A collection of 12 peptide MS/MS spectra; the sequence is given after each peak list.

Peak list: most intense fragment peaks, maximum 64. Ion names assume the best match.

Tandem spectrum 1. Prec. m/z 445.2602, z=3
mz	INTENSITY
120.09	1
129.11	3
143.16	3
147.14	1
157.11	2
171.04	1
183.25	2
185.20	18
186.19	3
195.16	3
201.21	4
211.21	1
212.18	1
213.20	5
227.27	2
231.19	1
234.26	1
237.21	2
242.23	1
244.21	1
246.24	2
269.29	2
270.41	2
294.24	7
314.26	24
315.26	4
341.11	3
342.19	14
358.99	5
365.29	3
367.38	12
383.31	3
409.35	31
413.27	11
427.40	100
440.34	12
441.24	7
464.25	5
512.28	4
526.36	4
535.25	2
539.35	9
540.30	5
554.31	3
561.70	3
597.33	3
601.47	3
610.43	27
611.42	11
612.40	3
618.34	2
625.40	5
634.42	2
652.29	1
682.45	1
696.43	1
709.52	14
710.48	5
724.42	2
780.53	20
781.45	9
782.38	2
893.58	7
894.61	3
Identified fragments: y(2) +VK (246.24), y(3) +H (383.31), y(4) +G (440.34), y(5) +V (539.35), y(6) +A (610.43), y(7) +V (709.52), y(8) +A (780.53), y(9) +L (893.58), b(2) +VL (213.20), b(4) +C[+125.0477]L (554.31), b(5) +A (625.40), b(6) +V (724.42), y(1)-H2O (129.11), y(3)-H2O (365.29), b(2)-H2O (195.16), a(2) (185.20), a(3) (413.27), a(4) (526.36), y(6) 13C (611.42), y(7) 13C (710.48), y(8) 13C (781.45)
Assignment: VLC[+125.0477]LAVAVGHVK (prob. 0.90)
Protein: Large ribosomal subunit protein uL1 (RPL10A, P62906); Position in protein: 162-173

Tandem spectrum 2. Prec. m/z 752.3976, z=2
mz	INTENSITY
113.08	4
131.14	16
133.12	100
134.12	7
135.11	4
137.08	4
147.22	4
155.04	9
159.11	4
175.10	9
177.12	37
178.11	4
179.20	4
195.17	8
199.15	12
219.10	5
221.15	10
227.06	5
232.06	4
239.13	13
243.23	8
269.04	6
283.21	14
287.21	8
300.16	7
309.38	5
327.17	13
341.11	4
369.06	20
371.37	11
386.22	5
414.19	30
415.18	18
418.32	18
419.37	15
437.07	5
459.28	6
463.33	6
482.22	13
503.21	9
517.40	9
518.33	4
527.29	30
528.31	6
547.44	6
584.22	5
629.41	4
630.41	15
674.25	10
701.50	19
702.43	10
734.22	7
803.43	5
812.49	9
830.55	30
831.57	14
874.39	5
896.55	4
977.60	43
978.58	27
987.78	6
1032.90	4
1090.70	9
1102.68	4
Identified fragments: y(1) +K (147.22), y(4) +GTL (418.32), y(5) +V (517.40), y(6) +L (630.41), y(7) +A (701.50), y(8) +E (830.55), y(9) +F (977.60), y(10) +L (1090.70), b(2) +C[+125.0477]A (300.16), b(3) +N (414.19), b(4) +L (527.29), b(5) +F (674.25), b(6) +E (803.43), b(7) +A (874.39), y(2)-NH3 (243.23), y(8)-H2O (812.49), a(3) (386.22), y(5) 13C (518.33), b(4) 13C (528.31), y(7) 13C (702.43), y(8) 13C (831.57), y(9) 13C (978.58)
Assignment: C[+125.0477]ANLFEALVGTLK (prob. 0.90)
Protein: Costars family protein ABRACL (ABRACL, Q9P1F3); Position in protein: 39-51

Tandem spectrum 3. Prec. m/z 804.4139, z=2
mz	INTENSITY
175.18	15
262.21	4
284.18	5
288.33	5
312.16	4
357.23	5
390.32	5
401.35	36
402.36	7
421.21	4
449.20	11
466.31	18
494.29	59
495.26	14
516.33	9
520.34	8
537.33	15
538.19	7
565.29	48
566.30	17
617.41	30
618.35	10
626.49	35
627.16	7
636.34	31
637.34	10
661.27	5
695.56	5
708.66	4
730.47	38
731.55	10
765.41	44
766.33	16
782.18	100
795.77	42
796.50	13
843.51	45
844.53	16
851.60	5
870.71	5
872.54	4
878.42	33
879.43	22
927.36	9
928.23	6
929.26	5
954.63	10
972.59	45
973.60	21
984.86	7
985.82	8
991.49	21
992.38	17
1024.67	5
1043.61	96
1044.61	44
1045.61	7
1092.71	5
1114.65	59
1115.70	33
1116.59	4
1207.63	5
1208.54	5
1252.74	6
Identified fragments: y(1) +R (175.18), y(2) +L (288.33), y(3) +L (401.35), y(4) +D (516.33), y(5) +T (617.41), y(6) +I (730.47), y(7) +I (843.51), y(8) +E (972.59), y(9) +A (1043.61), y(10) +A (1114.65), y(11)²⁺ +H (626.49), b(2) +C[+125.0477]Q (357.23), b(3) +H (494.29), b(4) +A (565.29), b(5) +A (636.34), b(6) +E (765.41), b(7) +I (878.42), b(8) +I (991.49), b(9) +T (1092.71), b(10) +D (1207.63), y(8)-H2O (954.63), a(3) (466.31), a(4) (537.33), parent-H2O²⁺ (795.77), y(3) 13C (402.36), b(3) 13C (495.26), b(4) 13C (566.30), b(5) 13C (637.34), y(6) 13C (731.55), b(6) 13C (766.33), y(7) 13C (844.53), b(7) 13C (879.43), y(8) 13C (973.60), y(9) 13C (1044.61), y(10) 13C (1115.70)
Assignment: C[+125.0477]QHAAEIITDLLR (prob. 0.90)
Protein: Far upstream element-binding protein 1 (FUBP1, Q96AE4); Position in protein: 332-344

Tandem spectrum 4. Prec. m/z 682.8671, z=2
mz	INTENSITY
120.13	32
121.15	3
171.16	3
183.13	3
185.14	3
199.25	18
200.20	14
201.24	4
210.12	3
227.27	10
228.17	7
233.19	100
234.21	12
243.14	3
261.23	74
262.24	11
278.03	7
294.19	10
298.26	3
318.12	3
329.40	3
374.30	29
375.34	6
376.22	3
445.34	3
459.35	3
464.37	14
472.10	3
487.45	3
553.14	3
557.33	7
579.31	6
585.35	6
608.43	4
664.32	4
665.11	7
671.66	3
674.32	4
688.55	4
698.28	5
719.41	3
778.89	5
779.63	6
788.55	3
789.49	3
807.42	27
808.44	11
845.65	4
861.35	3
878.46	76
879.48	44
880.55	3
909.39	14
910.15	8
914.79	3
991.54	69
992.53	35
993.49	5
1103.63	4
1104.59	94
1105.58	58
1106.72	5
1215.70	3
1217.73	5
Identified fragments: y(2) +FK (294.19), y(4) +GL (464.37), y(5) +D (579.31), y(6) +C[+125.0477] (807.42), y(7) +A (878.46), y(8) +L (991.54), y(9) +L (1104.59), y(10) +I (1217.73), b(2) +FI (261.23), b(3) +L (374.30), b(4) +L (487.45), y(7)-NH3 (861.35), b(2)-H2O (243.14), a(2) (233.19), a(4) (459.35), b(3) 13C (375.34), y(6) 13C (808.44), y(7) 13C (879.48), y(8) 13C (992.53), y(9) 13C (1105.58)
Assignment: FILLAC[+125.0477]DGLFK (prob. 0.90)
Protein: Integrin-linked kinase-associated serine/threonine phosphatase 2C (ILKAP, Q9H0C8); Position in protein: 320-330

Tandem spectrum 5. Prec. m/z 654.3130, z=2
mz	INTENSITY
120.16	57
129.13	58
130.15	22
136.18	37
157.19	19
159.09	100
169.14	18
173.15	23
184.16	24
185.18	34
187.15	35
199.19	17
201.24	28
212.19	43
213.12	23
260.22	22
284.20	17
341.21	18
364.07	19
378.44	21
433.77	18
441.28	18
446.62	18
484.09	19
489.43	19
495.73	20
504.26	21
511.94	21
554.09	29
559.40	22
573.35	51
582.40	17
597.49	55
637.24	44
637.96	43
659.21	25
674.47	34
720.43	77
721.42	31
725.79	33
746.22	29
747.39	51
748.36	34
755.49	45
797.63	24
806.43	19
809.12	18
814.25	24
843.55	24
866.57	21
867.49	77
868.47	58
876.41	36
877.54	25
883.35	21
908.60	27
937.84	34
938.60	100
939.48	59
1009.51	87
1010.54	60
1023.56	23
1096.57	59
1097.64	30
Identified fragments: y(4) (573.35), y(5) +F (720.43), y(6) +F (867.49), y(7) +A (938.60), y(8) +A (1009.51), y(9) +S (1096.57), y(10)²⁺ +P (597.49), b(2) +NP (212.19), b(5) +SAA (441.28), y(1)-H2O (157.19), a(2) (184.16), imm. F (120.16), y(5) 13C (721.42), y(7) 13C (939.48), y(8) 13C (1010.54), y(9) 13C (1097.64)
Assignment: NPSAAFFC[+125.0477]VAR (prob. 0.90)
Protein: Gamma-glutamylcyclotransferase (GGCT, O75223); Position in protein: 35-45

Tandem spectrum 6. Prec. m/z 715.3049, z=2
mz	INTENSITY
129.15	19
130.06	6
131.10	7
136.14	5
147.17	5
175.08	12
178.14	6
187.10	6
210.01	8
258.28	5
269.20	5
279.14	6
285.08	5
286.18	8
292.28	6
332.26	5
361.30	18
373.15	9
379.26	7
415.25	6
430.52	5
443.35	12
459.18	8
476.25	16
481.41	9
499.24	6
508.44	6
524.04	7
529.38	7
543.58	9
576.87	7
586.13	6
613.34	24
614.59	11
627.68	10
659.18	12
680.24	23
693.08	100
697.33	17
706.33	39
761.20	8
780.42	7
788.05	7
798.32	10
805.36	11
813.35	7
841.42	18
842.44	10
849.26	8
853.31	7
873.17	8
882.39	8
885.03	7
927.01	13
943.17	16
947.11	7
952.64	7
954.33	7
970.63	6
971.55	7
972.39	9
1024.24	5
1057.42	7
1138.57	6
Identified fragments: y(1) +R (175.08), y(3) +SV (361.30), y(4) +D (476.25), y(5) +H (613.34), y(7) +DL (841.42), y(9) +SE (1057.42), y(9)²⁺ (529.38), b(2) +C[+125.0477]G (286.18), b(3) +S (373.15), b(8) (954.33), y(4)-NH3 (459.18), b(10)-H2O (1138.57), parent-H2O²⁺ (706.33), y(7) 13C (842.44)
Assignment: C[+125.0477]GSSEDLHDSVR (prob. 0.90)
Protein: Hepatoma-derived growth factor-related protein 2 (HDGFL2, Q7Z4V5); Position in protein: 631-642

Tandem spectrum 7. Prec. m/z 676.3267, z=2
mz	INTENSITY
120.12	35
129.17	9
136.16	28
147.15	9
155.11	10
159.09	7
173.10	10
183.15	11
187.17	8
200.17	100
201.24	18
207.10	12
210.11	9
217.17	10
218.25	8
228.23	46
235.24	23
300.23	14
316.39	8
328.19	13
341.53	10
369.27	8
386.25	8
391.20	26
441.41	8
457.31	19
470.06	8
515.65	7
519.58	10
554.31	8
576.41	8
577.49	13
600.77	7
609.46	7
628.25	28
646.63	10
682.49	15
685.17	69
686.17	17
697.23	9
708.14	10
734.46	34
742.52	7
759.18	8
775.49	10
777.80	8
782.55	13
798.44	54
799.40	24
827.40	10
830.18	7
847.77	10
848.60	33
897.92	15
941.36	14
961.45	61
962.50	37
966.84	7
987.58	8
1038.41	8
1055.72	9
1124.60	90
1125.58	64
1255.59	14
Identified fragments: y(3) +PNR (386.25), y(4) +A (457.31), y(5) +C[+125.0477] (685.17), y(6) +L (798.44), y(7) +Y (961.45), y(8) +Y (1124.60), b(2) +NI (228.23), b(3) +Y (391.20), b(4) +Y (554.31), y(3)-NH3 (369.27), b(2)-H2O (210.11), a(2) (200.17), imm. Y (136.16), y(5) 13C (686.17), y(6) 13C (799.40), y(7) 13C (962.50), y(8) 13C (1125.58)
Assignment: NIYYLC[+125.0477]APNR (prob. 0.90)
Protein: Heat shock protein 75 kDa, mitochondrial (TRAP1, Q12931); Position in protein: 496-505

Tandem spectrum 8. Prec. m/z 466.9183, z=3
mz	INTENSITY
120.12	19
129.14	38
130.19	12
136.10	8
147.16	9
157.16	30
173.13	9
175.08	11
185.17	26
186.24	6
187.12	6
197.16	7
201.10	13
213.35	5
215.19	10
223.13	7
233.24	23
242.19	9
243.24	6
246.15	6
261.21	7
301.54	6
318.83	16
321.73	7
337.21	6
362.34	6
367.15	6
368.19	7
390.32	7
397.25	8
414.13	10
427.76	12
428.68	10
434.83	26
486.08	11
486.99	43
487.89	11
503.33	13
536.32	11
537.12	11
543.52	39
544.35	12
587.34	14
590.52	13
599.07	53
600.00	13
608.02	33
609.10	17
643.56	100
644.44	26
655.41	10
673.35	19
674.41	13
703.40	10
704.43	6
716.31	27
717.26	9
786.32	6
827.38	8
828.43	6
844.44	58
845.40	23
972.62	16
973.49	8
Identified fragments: y(1) +R (175.08), y(2) +A (246.15), y(4) +C[+125.0477]L (587.34), y(5) +E (716.31), y(6) +Q (844.44), y(7) +K (972.62), y(7)²⁺ (486.99), y(8)²⁺ +L (543.52), y(9)²⁺ +E (608.02), y(10)²⁺ +A (643.56), b(2) +LA (185.17), y(6)-NH3 (827.38), y(9)-H2O²⁺ (599.07), a(2) or y(1)-H2O (157.16), y(5) 13C (717.26), y(6)-NH3 13C (828.43), y(6) 13C (845.40), y(7) 13C (973.49)
Assignment: LAELKQEC[+125.0477]LAR (prob. 0.90)
Protein: SAP domain-containing ribonucleoprotein (SARNP, P82979); Position in protein: 13-23

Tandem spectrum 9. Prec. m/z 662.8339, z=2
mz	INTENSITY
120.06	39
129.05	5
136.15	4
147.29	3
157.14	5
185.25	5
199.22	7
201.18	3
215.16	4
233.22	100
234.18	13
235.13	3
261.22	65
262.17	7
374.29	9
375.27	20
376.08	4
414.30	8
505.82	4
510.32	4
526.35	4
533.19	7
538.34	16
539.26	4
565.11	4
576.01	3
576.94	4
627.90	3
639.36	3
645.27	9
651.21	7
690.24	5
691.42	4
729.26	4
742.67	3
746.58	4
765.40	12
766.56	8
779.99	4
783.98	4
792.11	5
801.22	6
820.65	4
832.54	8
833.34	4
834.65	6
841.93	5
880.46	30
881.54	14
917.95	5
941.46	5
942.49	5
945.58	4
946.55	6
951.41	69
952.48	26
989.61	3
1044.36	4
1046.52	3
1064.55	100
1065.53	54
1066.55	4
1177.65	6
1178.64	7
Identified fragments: y(1) +K (147.29), y(2) +C[+125.0477] (375.27), y(3) +Y (538.34), y(5) +NL (765.40), y(6) +D (880.46), y(7) +A (951.41), y(8) +L (1064.55), y(9) +L (1177.65), b(2) +FL (261.22), b(3) +L (374.29), b(9) (1178.64), y(1)-H2O (129.05), y(8)-H2O (1046.52), a(2) (233.22), imm. Y (136.15), y(2) 13C (376.08), y(3) 13C (539.26), y(6) 13C (881.54), y(7) 13C (952.48), y(8) 13C (1065.53)
Assignment: FLLADNLYC[+125.0477]K (prob. 0.90)
Protein: Prefoldin subunit 3 (VBP1, P61758); Position in protein: 105-114

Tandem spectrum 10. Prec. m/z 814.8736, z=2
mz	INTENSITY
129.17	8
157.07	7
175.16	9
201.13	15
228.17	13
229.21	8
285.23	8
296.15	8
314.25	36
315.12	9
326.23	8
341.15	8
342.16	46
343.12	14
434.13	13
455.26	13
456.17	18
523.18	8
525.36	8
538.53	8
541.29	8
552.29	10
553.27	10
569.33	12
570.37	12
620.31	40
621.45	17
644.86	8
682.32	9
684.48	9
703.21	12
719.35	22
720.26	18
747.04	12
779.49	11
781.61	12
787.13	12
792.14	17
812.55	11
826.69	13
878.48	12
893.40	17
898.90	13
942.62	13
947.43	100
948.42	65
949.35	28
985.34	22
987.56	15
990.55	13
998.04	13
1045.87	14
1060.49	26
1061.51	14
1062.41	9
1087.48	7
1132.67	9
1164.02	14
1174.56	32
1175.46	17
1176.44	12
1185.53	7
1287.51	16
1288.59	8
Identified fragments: y(1) +R (175.16), y(4) +SGD (434.13), y(6) +GE (620.31), y(7) +V (719.35), y(8) +C[+125.0477] (947.43), y(9) +I (1060.49), y(10) +N (1174.56), y(11) +L (1287.51), b(2) +LC[+125.0477] (342.16), b(3) +L (455.26), b(4) +N (569.33), b(5) +I (682.32), y(1)-H2O (157.07), b(4)-NH3 (552.29), b(6)-NH3 (893.40), a(2) (314.25), a(4) (541.29), y(6) 13C (621.45), y(8) 13C (948.42), y(9) 13C (1061.51), y(10) 13C (1175.46), y(11) 13C (1288.59)
Assignment: LC[+125.0477]LNIC[+125.0477]VGESGDR (prob. 0.90)
Protein: Large ribosomal subunit protein uL5 (RPL11, P62913); Position in protein: 20-32

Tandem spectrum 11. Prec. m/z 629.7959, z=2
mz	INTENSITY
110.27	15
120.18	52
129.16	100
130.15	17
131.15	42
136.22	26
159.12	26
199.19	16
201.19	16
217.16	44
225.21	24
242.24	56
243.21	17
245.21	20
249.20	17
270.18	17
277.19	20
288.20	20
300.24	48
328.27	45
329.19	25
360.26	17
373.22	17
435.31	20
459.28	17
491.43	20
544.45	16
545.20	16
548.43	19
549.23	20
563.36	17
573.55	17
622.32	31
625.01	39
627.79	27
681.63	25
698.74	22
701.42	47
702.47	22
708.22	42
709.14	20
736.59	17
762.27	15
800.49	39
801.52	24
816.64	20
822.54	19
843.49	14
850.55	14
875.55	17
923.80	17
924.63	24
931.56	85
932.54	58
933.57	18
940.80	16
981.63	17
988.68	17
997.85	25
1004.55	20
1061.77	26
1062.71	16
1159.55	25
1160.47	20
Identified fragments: y(5) (701.42), y(6) +V (800.49), y(7) +M (931.56), y(8) +C[+125.0477] (1159.55), b(2) +VC[+125.0477] (328.27), b(3) +M (459.28), y(1)-H2O (129.16), a(2) (300.24), imm. Y (136.22), y(5) 13C (702.47), y(6) 13C (801.52), y(7) 13C (932.54), y(8) 13C (1160.47)
Assignment: VC[+125.0477]MVYDLYK (prob. 0.90)
Protein: Bifunctional purine biosynthesis protein ATIC (ATIC, P31939); Position in protein: 286-294

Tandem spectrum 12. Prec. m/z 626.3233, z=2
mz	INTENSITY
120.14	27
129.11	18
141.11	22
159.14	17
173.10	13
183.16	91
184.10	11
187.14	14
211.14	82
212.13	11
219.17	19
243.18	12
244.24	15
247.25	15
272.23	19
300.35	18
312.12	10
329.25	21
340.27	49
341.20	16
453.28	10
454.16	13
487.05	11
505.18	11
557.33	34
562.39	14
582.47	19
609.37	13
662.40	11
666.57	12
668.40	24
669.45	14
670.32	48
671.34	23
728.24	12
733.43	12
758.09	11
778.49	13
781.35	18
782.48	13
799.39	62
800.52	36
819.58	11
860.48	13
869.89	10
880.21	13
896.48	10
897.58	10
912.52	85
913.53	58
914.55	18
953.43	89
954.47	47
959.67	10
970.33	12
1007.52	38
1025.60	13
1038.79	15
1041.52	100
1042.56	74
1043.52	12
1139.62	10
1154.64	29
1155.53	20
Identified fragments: y(3) +PGR (329.25), y(4) +C[+125.0477] (557.33), y(5) +L (670.32), y(6) +E (799.39), y(7) +L (912.52), y(8) +E (1041.52), y(9) +L (1154.64), b(2) +PL (211.14), b(3) +E (340.27), b(4) +L (453.28), b(5) +E (582.47), a(2) (183.16), y(3)-NH3 or a(3) (312.12), y(5) 13C (671.34), y(6) 13C (800.52), y(7) 13C (913.53), y(8) 13C (1042.56), y(9) 13C (1155.53)
Assignment: PLELELC[+125.0477]PGR (prob. 0.90)
Protein: N-acetylneuraminate-9-phosphate synthase (NANS, Q9NR45); Position in protein: 2-11

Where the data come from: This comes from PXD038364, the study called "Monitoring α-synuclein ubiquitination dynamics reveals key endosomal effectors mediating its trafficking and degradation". The sample originates from Homo sapiens. Anti-alpha-synuclein immunoprecipitation, on-bead reduction, iodoacetamide alkylation, SMART Digest trypsin at 70°C; nanoLC on 50 cm EasySpray column, 60 min gradient; Orbitrap Fusion Lumos or Q Exactive, HCD with ion trap MS2, label-free MaxQuant quantification. Digested with trypsin. Fragment m/z values are accurate only to about 0.5.